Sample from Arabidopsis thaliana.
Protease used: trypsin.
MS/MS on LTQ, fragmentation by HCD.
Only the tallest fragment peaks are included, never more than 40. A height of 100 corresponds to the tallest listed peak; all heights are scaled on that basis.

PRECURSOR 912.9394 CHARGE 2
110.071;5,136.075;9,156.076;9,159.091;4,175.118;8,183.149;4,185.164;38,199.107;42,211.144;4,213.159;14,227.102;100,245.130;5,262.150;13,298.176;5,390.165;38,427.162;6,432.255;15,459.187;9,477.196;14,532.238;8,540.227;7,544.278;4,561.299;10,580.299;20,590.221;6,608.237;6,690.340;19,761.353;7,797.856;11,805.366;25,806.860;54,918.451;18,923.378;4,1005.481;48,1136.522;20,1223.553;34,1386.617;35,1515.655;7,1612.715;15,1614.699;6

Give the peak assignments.
227.102 = internal-PE | 806.860 = y14++ | 1005.481 = y9 | 199.107 = internal-PE-CO | 185.164 = a2 | 390.165 = internal-PEY | 1386.617 = y12 | 1223.553 = y11 | 805.366 = y7 | 1136.522 = y10 | 690.340 = y6 | 918.451 = y8 | 1612.715 = y14 | 432.255 = y4 | 477.196 = internal-PEYS | 213.159 = b2 | 262.150 = y2 | 797.856 = y14-H2O++ | 561.299 = y5 | 136.075 = Y immonium | 175.118 = y1 | 1515.655 = y13 | 608.237 = internal-PEYSM

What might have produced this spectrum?
LVPEYSMSLDEEGISR - near certain

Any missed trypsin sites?
None were missed.

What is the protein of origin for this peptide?
Coatomer subunit delta (At5g05010, Q93Y22), residues 89 to 104 (shared; other genes: 1).

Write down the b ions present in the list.
b2.

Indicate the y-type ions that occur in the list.
y1, y2, y4, y5, y6, y7, y8, y9, y10, y11, y12, y13 and y14.